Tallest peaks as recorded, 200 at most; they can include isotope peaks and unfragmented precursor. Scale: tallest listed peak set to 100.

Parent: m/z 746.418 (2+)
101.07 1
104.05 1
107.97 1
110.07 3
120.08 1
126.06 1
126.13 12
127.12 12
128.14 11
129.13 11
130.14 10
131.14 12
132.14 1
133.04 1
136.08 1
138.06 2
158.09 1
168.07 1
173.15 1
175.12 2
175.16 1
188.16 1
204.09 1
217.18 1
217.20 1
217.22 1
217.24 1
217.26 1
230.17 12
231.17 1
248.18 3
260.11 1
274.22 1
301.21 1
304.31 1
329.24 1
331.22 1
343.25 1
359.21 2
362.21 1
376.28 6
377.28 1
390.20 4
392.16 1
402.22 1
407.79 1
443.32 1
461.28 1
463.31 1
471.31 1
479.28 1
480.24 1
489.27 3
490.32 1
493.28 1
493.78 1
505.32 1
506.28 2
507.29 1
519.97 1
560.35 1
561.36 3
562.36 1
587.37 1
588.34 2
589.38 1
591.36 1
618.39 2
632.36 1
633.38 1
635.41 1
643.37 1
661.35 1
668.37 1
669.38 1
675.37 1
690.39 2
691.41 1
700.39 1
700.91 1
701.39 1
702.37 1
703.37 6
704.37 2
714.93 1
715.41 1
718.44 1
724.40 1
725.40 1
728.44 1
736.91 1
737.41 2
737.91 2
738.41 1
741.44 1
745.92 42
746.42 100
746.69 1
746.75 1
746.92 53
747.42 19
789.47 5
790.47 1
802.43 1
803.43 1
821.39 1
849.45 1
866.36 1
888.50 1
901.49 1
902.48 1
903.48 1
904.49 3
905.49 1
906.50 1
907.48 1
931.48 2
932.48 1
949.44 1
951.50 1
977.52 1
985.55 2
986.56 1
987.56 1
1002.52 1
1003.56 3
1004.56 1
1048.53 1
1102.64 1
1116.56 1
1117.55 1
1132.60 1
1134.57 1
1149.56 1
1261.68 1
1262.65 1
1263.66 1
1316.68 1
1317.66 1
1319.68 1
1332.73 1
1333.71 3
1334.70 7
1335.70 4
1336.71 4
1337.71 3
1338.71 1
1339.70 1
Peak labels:
mz,ion
376.28,y1 +K(tmt)
490.32,y2 +N
561.36,y3 +A
690.39,y4 +E
789.47,y5 +V
904.49,y6 +D
1003.56,y7 +V
1102.64,y8 +V
390.20,b1 +(tmt)-C(cam)
489.27,b2 +V
588.34,b3 +V
703.37,b4 +D
802.43,b5 +V
931.48,b6 +E
1002.52,b7 +A
1116.56,b8 +N
985.55,y7-H2O
493.28,y7-H2O 2+
493.78,y7-NH3 2+
362.21,a1
461.28,a2
560.35,a3
675.37,a4
903.48,a6
737.41,parent-H2O 2+
746.42,parent 2+
133.04,imm. C(cam)
230.17,cleaved tag
126.13,reporter
127.12,reporter
128.14,reporter
129.13,reporter
130.14,reporter
131.14,reporter
132.14,reporter iso1
231.17,cleaved tag iso1
377.28,y1 iso1
562.36,y3 iso1
704.37,b4 iso1
737.91,parent-H2O 2+ iso1
738.41,parent-H2O 2+ iso2
746.92,parent 2+ iso1
747.42,parent 2+ iso2
790.47,y5 iso1
905.49,y6 iso1
906.50,y6 iso2
932.48,b6 iso1
986.56,y7-H2O iso1
987.56,y7-H2O iso2
1004.56,y7 iso1
Plausible peptides:
1) (tmt)-C(cam)VVDVEANK(tmt) (prob. 99%)
PTMs: a TMT 6/10/11-plex tag on the N-terminus, carbamidomethylation on C1 and a TMT 6/10/11-plex tag on K9; Molecular formula: C58[13C]8H112N14[15N]2O20S; Share of listed intensity explained: 70%; Order not fixed by the main ion series: none

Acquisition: The sample analysed here came from Rattus norvegicus. Conditions of this sample: material: adenohypophysis; multiplexed conditions: negative control and GnRH (gonadorelin) treated. Digested with trypsin. The spectra come from Q Exactive HF, and fragmentation was by HCD.